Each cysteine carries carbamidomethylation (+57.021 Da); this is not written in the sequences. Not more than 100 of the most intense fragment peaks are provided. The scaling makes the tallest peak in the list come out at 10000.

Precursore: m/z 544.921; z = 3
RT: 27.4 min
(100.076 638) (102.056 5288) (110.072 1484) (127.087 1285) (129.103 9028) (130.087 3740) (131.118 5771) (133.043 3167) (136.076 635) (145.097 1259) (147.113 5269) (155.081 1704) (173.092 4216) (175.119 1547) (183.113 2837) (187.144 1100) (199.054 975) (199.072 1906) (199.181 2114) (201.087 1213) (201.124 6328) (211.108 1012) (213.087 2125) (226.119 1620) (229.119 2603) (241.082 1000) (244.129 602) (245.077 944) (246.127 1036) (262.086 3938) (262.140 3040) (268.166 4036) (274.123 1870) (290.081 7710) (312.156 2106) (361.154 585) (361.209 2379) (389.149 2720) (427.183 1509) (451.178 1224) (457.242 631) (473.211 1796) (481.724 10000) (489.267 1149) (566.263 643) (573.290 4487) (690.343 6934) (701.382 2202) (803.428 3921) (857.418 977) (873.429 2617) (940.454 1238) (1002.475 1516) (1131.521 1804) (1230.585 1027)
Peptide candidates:
1. ICEVEEGDKPDVDK (confidence 0.99)
Theoretical neutral mass: 1631.7349 Da
Matched intensity: 39%
Bonds covered: 10 of 13
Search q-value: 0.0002
From protein: Retinaldehyde dehydrogenase 3 (ALDH1A3, A0A9L0SS01)
Labelled peaks: 147.113: y1 +K | 262.140: y2 +D | 361.209: y3 +V | 573.290: y5 +PD | 701.382: y6 +K | 873.429: y8 +GD | 1002.475: y9 +E | 1131.521: y10 +E | 566.263: y10++ | 1230.585: y11 +V | 274.123: b2 +IC | 129.103: y1-H2O | 130.087: y1-NH3 | 244.129: y2-H2O | 246.127: a2 | 312.156: internal PDV | 389.149: internal CEV | 427.183: internal PDVD | 102.056: imm(E) | 133.043: imm(C(cam))

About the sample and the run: Sample origin: Equus caballus. Protease used: trypsin. The measurements were made on Q Exactive.